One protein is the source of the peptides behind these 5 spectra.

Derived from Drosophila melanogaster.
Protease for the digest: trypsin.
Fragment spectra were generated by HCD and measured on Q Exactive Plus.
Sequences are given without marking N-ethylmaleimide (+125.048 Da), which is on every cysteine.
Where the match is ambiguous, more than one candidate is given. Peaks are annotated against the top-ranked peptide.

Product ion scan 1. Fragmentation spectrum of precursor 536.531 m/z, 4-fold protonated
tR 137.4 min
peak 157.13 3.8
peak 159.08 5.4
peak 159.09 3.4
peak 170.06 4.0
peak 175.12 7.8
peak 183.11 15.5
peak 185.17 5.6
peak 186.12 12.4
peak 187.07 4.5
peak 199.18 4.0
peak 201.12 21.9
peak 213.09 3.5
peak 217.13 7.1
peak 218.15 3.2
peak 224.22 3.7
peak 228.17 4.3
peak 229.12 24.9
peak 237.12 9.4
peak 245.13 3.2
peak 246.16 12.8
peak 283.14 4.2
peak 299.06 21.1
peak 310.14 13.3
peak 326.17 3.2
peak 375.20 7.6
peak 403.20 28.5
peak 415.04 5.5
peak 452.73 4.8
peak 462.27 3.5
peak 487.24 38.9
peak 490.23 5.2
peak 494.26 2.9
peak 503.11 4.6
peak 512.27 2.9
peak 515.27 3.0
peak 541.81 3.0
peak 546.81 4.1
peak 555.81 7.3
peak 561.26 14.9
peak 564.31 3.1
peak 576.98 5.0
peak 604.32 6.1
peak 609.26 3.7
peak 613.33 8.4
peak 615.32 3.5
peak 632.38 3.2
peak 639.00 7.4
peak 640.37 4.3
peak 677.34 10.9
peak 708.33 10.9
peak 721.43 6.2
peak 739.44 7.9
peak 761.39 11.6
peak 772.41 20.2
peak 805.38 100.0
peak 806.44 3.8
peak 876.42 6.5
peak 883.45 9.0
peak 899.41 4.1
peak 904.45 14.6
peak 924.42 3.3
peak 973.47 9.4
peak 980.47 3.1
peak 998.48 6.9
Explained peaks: 175.12 (y1) | 246.16 (y2) | 375.20 (y3) | 490.23 (y4) | 561.26 (y5) | 708.33 (y6) | 805.38 (y7) | 403.20 (y7++) | 904.45 (y8) | 452.73 (y8++) | 772.41 (y14++) | 515.27 (y14+++) | 576.98 (y16+++) | 615.32 (y17+++) | 639.00 (y18+++) | 677.34 (y19+++) | 229.12 (b2) | 201.12 (a2) | 159.08 (int(DA-CO)) | 186.12 (int(GK)) | 187.07 (int(DA)) | 213.09 (int(PD)) | 217.13 (int(PF-CO)) | 228.17 (int(VK)) | 245.13 (int(PF)) | 326.17 (int(PDL)) | 512.27 (int(PDLSV)) | 640.37 (int(PDLSVK))
Match: LDADGKPDLSVKVPFADEAR
Confidence: confident, 99%

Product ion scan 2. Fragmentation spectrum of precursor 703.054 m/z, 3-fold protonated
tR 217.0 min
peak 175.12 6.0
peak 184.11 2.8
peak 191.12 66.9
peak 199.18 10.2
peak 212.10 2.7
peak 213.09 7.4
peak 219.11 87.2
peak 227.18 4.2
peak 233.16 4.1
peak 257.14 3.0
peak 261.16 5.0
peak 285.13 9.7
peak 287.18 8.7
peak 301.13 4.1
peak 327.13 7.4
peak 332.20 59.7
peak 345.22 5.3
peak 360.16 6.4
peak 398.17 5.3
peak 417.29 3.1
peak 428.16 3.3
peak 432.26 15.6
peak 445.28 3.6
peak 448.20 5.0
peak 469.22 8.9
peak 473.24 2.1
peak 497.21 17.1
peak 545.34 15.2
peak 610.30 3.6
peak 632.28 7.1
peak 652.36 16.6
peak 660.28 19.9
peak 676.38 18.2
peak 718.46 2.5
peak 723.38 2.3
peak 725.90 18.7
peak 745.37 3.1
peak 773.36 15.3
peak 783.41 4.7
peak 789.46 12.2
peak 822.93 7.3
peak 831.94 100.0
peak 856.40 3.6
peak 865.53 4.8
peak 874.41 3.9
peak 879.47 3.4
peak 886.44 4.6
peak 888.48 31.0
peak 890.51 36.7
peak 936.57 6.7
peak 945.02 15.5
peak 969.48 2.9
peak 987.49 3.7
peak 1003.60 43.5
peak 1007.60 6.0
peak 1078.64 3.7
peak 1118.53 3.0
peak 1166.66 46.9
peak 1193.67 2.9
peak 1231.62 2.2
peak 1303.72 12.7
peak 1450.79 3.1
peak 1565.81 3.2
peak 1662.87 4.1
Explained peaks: 175.12 (y1) | 345.22 (y3) | 432.26 (y4) | 545.34 (y5) | 676.38 (y6) | 789.46 (y7) | 890.51 (y8) | 1003.60 (y9) | 1166.66 (y10) | 1303.72 (y11) | 652.36 (y11++) | 1450.79 (y12) | 725.90 (y12++) | 1565.81 (y13) | 783.41 (y13++) | 1662.87 (y14) | 831.94 (y14++) | 888.48 (y15++) | 945.02 (y16++) | 219.11 (b2) | 332.20 (b3) | 445.28 (b4) | 822.93 (y14-H2O++) | 879.47 (y15-H2O++) | 191.12 (a2) | 417.29 (a4) | 199.18 (int(LL-CO)) | 213.09 (int(PD)) | 227.18 (int(LL)) | 233.16 (int(FL-CO)) | 257.14 (int(FH-CO)) | 261.16 (int(FL)) | 285.13 (int(FH)) | 301.13 (int(HY)) | 360.16 (int(PDF)) | 448.20 (int(FHY)) | 473.24 (int(LPDF)) | 497.21 (int(PDFH)) | 660.28 (int(PDFHY)) | 773.36 (int(PDFHYI))
Match: AFLLPDFHYITLMISGIR
Confidence: confident, 99%

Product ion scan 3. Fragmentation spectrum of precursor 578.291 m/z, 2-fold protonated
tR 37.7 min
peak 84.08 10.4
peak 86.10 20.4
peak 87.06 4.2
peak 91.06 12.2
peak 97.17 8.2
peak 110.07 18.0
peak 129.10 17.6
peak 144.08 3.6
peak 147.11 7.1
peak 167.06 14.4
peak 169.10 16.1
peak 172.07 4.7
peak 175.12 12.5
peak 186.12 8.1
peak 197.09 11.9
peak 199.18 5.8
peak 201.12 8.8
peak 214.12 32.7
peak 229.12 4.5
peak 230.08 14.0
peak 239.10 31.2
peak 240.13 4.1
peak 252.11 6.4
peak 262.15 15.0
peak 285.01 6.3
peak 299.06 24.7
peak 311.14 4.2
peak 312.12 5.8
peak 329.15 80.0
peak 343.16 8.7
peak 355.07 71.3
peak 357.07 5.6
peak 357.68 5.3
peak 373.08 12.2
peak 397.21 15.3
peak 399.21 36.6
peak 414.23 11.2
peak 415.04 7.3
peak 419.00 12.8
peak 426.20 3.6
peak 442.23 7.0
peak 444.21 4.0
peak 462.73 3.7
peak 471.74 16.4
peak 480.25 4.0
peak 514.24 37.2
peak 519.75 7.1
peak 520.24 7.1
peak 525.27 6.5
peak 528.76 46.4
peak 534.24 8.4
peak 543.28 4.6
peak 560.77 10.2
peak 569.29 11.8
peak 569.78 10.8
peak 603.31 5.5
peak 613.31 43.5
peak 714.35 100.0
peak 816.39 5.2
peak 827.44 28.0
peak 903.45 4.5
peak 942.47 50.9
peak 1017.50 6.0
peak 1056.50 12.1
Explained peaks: 175.12 (y1) | 262.15 (y2) | 399.21 (y3) | 514.24 (y4) | 613.31 (y5) | 714.35 (y6) | 357.68 (y6++) | 827.44 (y7) | 414.23 (y7++) | 942.47 (y8) | 471.74 (y8++) | 1056.50 (y9) | 528.76 (y9++) | 214.12 (b2) | 329.15 (b3) | 442.23 (b4) | 543.28 (b5) | 462.73 (y8-H2O++) | 519.75 (y9-H2O++) | 520.24 (y9-NH3++) | 197.09 (b2-NH3) | 311.14 (b3-H2O) | 312.12 (b3-NH3) | 525.27 (b5-H2O) | 186.12 (a2) | 569.29 (precursor-H2O++) | 569.78 (precursor-NH3++) | 201.12 (int(TV)) | 229.12 (int(DL)) | 230.08 (int(ND)) | 343.16 (int(NDL)) | 444.21 (int(NDLT)) | 86.10 (imm L/I) | 87.06 (imm N) | 110.07 (imm H)
Match: VNDLTVDHSR
Confidence: confident, 99%

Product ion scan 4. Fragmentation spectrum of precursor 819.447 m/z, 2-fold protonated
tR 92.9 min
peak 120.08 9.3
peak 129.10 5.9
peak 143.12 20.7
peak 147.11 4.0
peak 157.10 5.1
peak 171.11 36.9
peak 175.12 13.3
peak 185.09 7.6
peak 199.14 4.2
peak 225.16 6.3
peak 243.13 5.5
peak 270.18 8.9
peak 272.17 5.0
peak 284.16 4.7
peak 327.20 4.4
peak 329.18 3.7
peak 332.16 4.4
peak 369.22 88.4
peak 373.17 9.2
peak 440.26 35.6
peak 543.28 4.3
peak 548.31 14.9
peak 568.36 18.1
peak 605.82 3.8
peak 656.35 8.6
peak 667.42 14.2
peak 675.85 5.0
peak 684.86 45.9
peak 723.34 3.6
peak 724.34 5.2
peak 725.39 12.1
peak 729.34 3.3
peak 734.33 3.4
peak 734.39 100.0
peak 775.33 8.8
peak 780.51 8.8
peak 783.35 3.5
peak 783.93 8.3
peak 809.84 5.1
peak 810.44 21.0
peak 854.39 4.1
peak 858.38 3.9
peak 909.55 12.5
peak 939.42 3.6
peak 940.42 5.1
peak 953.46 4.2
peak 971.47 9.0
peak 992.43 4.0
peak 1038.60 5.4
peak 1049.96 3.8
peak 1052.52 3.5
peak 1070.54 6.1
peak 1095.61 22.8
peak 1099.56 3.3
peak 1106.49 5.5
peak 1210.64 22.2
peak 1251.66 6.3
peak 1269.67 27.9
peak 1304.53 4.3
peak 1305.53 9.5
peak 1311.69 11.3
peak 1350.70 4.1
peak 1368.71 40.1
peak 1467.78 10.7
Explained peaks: 175.12 (y1) | 272.17 (y2) | 369.22 (y3) | 440.26 (y4) | 568.36 (y5) | 667.42 (y6) | 780.51 (y7) | 909.55 (y8) | 1038.60 (y9) | 1095.61 (y10) | 548.31 (y10++) | 1210.64 (y11) | 605.82 (y11++) | 1311.69 (y12) | 656.35 (y12++) | 1368.71 (y13) | 684.86 (y13++) | 1467.78 (y14) | 734.39 (y14++) | 783.93 (y15++) | 171.11 (b2) | 270.18 (b3) | 327.20 (b4) | 543.28 (b6) | 729.34 (b8) | 858.38 (b9) | 971.47 (b10) | 1070.54 (b11) | 1269.67 (b13) | 1350.70 (y13-H2O) | 675.85 (y13-H2O++) | 725.39 (y14-H2O++) | 953.46 (b10-H2O) | 1052.52 (b11-H2O) | 1251.66 (b13-H2O) | 143.12 (a2) | 810.44 (precursor-H2O++) | 129.10 (int(VG-CO)) | 157.10 (int(VG)) | 199.14 (int(VV)) | 243.13 (int(EI)) | 373.17 (int(VGTD))
Match: AVVGTDGEEIVKAPPR
Confidence: confident, 99%

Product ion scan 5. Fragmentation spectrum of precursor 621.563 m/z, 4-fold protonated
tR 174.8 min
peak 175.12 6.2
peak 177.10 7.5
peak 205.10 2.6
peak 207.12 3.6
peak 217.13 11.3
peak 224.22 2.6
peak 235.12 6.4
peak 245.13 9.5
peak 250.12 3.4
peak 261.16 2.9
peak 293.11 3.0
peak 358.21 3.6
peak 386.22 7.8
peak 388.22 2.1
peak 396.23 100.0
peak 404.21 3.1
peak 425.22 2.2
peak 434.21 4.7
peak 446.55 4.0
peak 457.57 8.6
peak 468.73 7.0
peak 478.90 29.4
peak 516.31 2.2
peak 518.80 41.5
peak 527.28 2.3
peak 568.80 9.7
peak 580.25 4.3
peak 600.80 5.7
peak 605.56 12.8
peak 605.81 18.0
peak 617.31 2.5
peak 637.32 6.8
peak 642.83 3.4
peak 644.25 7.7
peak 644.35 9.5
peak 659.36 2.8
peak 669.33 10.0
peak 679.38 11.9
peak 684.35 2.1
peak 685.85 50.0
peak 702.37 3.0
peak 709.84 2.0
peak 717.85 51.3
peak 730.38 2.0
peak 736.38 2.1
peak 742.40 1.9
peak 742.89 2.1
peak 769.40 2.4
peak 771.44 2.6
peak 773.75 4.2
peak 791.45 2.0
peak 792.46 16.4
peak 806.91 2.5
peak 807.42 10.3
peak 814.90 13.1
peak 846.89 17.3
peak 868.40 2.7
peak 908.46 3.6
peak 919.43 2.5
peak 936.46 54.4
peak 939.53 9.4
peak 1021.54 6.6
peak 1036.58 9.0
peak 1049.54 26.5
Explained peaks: 175.12 (y1) | 791.45 (y6) | 396.23 (y6++) | 527.28 (y8++) | 600.80 (y9++) | 669.33 (y10++) | 446.55 (y10+++) | 717.85 (y11++) | 478.90 (y11+++) | 434.21 (b3) | 644.35 (b5) | 807.42 (b6) | 404.21 (b6++) | 936.46 (b7) | 468.73 (b7++) | 1049.54 (b8) | 846.89 (b13++) | 568.80 (y9-CH4SO++) | 637.32 (y10-CH4SO++) | 685.85 (y11-CH4SO++) | 919.43 (b7-NH3) | 250.12 (a2) | 908.46 (a7) | 1021.54 (a8) | 605.56 (precursor-CH4SO++++) | 617.31 (precursor-NH3++++) | 207.12 (int(PH-CO)) | 235.12 (int(PH)) | 261.16 (int(FL)) | 293.11 (int(YE)) | 644.25 (int(PHM[Oxidation]FD)) | 605.81 (precursor-CH4SO++++ 13C)
Match: NYRPLYEIPHM[Oxidation]FDAREFLR
Confidence: confident, 99%

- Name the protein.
  Staphylococcal nuclease domain-containing protein 1 (Tudor-SN, Q9W0S7).

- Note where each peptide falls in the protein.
  AFLLPDFHYITLMISGIR (212-229), LDADGKPDLSVKVPFADEAR (235-254), AVVGTDGEEIVKAPPR (386-401), NYRPLYEIPHMFDAREFLR (404-422), VNDLTVDHSR (513-522).

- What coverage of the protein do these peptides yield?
  Coverage = 83/926 residues = 9%.